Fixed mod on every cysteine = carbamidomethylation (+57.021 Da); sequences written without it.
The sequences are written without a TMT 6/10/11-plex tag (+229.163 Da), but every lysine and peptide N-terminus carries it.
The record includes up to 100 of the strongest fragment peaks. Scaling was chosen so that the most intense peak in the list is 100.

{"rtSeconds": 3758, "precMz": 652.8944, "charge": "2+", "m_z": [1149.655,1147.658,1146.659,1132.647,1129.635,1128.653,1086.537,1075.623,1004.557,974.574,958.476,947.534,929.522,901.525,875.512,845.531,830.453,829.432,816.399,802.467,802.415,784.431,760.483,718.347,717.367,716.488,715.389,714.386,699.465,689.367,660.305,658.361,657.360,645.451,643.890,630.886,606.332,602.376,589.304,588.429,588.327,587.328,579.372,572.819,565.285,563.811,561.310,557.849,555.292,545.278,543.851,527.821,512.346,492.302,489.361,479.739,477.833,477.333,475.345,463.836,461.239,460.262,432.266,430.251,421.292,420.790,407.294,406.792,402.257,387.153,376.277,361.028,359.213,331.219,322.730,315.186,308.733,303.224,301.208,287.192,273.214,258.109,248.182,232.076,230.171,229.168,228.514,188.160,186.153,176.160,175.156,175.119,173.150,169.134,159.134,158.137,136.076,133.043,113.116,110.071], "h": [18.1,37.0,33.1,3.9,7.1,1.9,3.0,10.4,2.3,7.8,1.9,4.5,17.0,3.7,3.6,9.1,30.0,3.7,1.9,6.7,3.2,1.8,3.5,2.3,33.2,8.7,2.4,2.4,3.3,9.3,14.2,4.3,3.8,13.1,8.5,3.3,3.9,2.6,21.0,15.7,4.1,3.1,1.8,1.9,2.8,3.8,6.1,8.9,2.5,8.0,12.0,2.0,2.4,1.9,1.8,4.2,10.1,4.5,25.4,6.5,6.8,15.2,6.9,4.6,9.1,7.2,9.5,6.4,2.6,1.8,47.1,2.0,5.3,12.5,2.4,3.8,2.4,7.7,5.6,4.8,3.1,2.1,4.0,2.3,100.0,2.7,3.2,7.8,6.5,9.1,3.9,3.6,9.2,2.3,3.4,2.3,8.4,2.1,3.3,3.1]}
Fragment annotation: 230.171 -> cleaved tag; 376.277 -> y1; 717.367 -> b4; 830.453 -> b5; 475.345 -> y2; 589.304 -> b3; 929.522 -> b6; 588.429 -> y3; 460.262 -> b2; 331.219 -> b1; 689.367 -> a4; 845.531 -> y5; 716.488 -> y4; 643.890 -> precursor-H2O^2; 974.574 -> y6; 303.224 -> a1; 432.266 -> a2; 561.310 -> a3; 901.525 -> a6; 699.465 -> y4-NH3; 387.153 -> EEQ internal
Hits:
1) TEEQLVK: 99%
Elemental formula: C52[13C]8H103N11[15N]2O18
Calculated monoisotopic mass: 1303.7753 Da
Precursor error: -0.8 ppm
Backbone bonds with an ion: 6 of 6
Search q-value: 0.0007
Source protein: Vacuolar protein sorting-associated protein IST1 (IST1, P53843)
Protein's organism: Saccharomyces cerevisiae
Observed mass: 1303.774 Da
Order taken from the database: none

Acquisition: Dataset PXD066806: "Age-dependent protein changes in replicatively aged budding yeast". The sample was obtained from Saccharomyces cerevisiae. Experimental condition: strain: BY4743 (diploid); material: isolated nuclei. Cleavage enzyme: trypsin. Tandem mass spectra were obtained on Q Exactive.